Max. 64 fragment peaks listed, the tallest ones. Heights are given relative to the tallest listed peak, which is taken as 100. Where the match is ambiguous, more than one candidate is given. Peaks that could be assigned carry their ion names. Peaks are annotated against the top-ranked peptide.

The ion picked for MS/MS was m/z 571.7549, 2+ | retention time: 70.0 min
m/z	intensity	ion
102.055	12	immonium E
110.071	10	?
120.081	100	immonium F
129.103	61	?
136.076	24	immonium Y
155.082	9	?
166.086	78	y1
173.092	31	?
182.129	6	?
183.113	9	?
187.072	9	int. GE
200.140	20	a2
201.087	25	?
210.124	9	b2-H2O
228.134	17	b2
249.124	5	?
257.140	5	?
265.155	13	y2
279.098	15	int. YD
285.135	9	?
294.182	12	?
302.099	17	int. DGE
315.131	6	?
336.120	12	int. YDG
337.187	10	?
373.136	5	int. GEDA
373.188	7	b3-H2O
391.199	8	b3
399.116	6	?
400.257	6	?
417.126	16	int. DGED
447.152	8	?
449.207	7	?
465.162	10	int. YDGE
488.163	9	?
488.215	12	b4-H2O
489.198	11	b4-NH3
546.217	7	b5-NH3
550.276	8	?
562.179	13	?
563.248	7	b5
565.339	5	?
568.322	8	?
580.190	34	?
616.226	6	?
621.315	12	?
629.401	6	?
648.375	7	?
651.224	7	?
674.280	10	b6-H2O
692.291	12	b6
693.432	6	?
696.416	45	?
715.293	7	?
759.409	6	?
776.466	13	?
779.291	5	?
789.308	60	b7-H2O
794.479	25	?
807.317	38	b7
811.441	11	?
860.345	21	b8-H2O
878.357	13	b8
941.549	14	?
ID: QVYDGEDAVF
Estimated confidence: very strong
Modifications: none | Cleavages seen: 7 of 9 | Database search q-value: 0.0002 | Source protein: Obscurin-like protein 1 (OBSL1, O75147) | Position in protein: 626-635 | Organism: Homo sapiens | Residues whose order the peaks leave open: Q1-V2, D4-G5
Likely co-fragmented peptide: AEFTKSIAKF/2 at m/z 571.32, with b2 201.09, y2 294.18, b4 449.21, y5 565.34, y6 693.43, y7 794.48, y8 941.55

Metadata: The sample was taken from Homo sapiens. The analysis was done without digesting the sample with a protease. MS instrument: Orbitrap Fusion.